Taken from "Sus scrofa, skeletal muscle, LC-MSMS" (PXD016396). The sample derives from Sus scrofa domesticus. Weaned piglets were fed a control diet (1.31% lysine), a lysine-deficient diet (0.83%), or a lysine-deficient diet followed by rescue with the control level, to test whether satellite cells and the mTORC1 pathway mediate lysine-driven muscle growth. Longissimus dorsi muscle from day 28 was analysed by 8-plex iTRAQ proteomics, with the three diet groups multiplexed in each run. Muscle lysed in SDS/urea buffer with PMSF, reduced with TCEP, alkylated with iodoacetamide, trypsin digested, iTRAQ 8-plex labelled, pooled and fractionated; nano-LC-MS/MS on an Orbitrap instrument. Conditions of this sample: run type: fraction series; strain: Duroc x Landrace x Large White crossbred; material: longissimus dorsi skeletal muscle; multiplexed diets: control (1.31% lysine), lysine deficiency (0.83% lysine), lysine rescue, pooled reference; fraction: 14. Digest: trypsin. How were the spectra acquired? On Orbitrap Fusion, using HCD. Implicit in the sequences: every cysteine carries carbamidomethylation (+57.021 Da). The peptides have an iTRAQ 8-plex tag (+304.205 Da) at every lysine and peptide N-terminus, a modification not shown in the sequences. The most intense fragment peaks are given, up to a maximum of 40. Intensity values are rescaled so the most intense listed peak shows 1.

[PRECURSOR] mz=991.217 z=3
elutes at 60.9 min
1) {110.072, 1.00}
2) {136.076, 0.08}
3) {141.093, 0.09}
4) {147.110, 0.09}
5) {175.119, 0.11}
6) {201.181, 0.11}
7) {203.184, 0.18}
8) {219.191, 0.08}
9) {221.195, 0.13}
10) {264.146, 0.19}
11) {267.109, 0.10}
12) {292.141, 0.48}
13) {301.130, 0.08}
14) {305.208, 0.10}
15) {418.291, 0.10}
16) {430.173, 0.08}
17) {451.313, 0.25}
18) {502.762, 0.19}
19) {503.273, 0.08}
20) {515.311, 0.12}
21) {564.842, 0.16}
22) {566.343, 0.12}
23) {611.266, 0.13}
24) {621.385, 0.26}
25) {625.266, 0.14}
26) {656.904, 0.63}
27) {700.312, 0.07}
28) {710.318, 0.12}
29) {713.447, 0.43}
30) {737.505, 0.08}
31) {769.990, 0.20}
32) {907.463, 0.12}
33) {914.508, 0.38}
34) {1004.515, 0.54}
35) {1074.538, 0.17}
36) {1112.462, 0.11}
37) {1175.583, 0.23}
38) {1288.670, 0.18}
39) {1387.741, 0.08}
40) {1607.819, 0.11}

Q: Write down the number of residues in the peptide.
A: Residues: 17.

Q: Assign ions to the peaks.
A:
  451.313 y1
  566.343 y2
  907.463 y5
  1004.515 y6
  502.762 y6++
  737.505 b1
  515.311 b3++
  564.842 b4++
  621.385 b5++
  656.904 b6++
  713.447 b7++
  769.990 b8++
  267.109 internal-HE
  301.130 internal-YH
  430.173 internal-YHE
  110.072 H immonium
  136.076 Y immonium

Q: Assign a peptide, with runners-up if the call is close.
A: KYEVLALLYHEPPEDDK (prob. 99%)